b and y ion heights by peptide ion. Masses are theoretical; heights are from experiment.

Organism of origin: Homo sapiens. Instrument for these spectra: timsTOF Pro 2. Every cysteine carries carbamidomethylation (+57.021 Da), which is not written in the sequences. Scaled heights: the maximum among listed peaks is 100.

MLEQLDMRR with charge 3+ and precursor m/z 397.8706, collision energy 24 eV
```
231.634[35] y3²⁺;
245.132[26] b2;
331.220[7] y2;
345.689[36] y5²⁺;
374.174[12] b3;
409.719[19] y6²⁺;
462.261[20] y3;
474.240[100] y7²⁺;
530.782[56] y8²⁺;
577.287[16] y4;
690.372[35] y5;
730.344[15] b6;
818.430[15] y6
```

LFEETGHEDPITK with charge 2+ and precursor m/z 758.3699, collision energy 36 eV
```
248.160[35] y2;
261.160[74] b2;
361.245[45] y3;
390.202[37] b3;
458.297[100] y4;
519.245[59] b4;
573.324[41] y5;
620.293[59] b5;
677.314[35] b6;
702.367[50] y6;
814.373[42] b7;
839.426[65] y7;
896.447[20] y8;
943.416[41] b8;
997.495[24] y9;
1058.443[65] b9;
1126.537[41] y10;
1255.580[18] y11;
1268.579[8] b11
```

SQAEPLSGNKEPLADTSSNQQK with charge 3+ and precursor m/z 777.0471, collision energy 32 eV
```
287.135[67] b3;
416.178[75] b4;
454.209[67] y8²⁺;
513.230[45] b5;
517.273[100] y4;
546.270[61] y10²⁺;
571.278[69] b11²⁺;
594.796[76] y11²⁺;
604.305[92] y5;
619.804[39] b12²⁺;
626.314[22] b6;
676.346[42] b13²⁺;
691.337[79] y6;
711.865[47] b14²⁺;
713.346[9] b7;
769.378[19] b15²⁺;
770.368[49] b8;
780.387[53] y14²⁺;
792.385[59] y7;
808.897[29] y15²⁺;
819.902[65] b16²⁺;
852.413[100] y16²⁺;
863.418[28] b17²⁺;
884.411[47] b9;
906.934[51] b18²⁺;
907.412[40] y8;
908.955[24] y17²⁺;
957.482[65] y18²⁺;
978.449[45] y9;
1022.003[65] y19²⁺;
1057.522[47] y20²⁺;
1091.533[29] y10;
1092.014[41] b21²⁺;
1141.548[40] b11;
1188.585[41] y11
```

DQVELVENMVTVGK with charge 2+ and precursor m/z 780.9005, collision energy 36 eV
```
244.093[53] b2;
303.203[30] y3;
343.161[35] b3;
404.250[79] y4;
472.204[100] b4;
503.319[39] y5;
585.288[42] b5;
634.359[56] y6;
684.356[65] b6;
748.402[47] y7;
813.399[7] b7;
877.445[87] y8;
927.442[14] b8;
976.513[62] y9;
1058.482[33] b9;
1089.597[87] y10;
1157.551[32] b10;
1218.640[39] y11;
1258.598[20] b11;
1317.708[39] y12;
1357.667[13] b12
```

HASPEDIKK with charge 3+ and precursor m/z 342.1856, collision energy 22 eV
```
194.650[61] y3²⁺;
209.103[100] b2;
275.208[58] y2;
296.135[91] b3;
365.211[39] y6²⁺;
388.292[52] y3;
393.188[19] b4;
408.727[63] y7²⁺;
503.319[73] y4;
522.231[39] b5;
632.361[52] y5;
637.258[75] b6;
729.414[32] y6;
750.342[21] b7;
816.446[41] y7
```

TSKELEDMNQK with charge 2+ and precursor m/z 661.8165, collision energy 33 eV
```
317.182[40] b3;
389.214[36] y3;
446.225[100] b4;
520.255[50] y4;
559.309[85] b5;
635.282[43] y5;
688.351[76] b6;
764.324[57] y6;
803.378[33] b7;
877.408[57] y7;
934.419[36] b8;
1006.451[61] y8;
1048.462[65] b9;
1134.546[56] y9
```